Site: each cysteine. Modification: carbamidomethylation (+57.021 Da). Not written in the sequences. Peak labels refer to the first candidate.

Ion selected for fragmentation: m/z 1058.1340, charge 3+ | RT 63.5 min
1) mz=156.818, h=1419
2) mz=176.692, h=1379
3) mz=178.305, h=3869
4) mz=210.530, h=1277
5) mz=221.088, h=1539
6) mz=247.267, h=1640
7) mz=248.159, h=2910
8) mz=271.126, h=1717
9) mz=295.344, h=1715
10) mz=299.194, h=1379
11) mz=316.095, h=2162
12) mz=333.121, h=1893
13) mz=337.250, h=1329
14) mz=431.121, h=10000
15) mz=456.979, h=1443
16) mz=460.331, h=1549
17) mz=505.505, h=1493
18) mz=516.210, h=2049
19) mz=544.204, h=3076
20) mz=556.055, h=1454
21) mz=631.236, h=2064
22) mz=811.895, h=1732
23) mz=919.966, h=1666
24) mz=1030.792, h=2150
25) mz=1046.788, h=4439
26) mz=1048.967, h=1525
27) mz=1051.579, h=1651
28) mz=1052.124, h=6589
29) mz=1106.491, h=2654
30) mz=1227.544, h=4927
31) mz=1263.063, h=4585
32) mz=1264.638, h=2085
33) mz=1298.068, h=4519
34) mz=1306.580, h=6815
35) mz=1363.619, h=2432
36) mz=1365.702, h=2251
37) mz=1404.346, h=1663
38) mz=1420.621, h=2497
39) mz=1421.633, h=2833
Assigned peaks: 248.159: y2 +TK | 1264.638: y10 | 1365.702: y11 +T | 811.895: y13++ +QE | 1048.967: y17++ | 1106.491: y18++ +D | 1227.544: y20++ +NQ | 1263.063: y21++ +A | 1306.580: y22++ +S | 1420.621: y24++ +DL | 333.121: b3 +QGM[Oxidation] | 1298.068: y22-NH3++ | 316.095: b3-NH3 | 431.121: b4-NH3 | 544.204: b5-NH3 | 631.236: b6-NH3 | 1052.124: prec-H2O+++
Leading candidate: QGM[Oxidation]DLSANQDEETDQETFQLEIDRDTK
Conf.: fairly high
Lower-ranked matches: none found
Chemical formula: C128H202N36O56S; Bonds covered: 10 of 26; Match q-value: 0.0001; Protein match: Fascin (FSCN1, Q16658); Location: 277-303; Measured neutral mass: 3171.380 Da; Residues whose order the peaks leave open: Q1-M3, D4-L5, N8-Q9, E11-D14, Q15-E16, F18-D25, T26-K27

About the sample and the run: Organism(s): Homo sapiens. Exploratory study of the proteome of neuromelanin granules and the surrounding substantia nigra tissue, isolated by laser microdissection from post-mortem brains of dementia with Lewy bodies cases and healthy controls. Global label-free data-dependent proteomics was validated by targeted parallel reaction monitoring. Proteolysis: trypsin. Acquisition details: instrument Orbitrap Fusion Lumos, fragmentation HCD.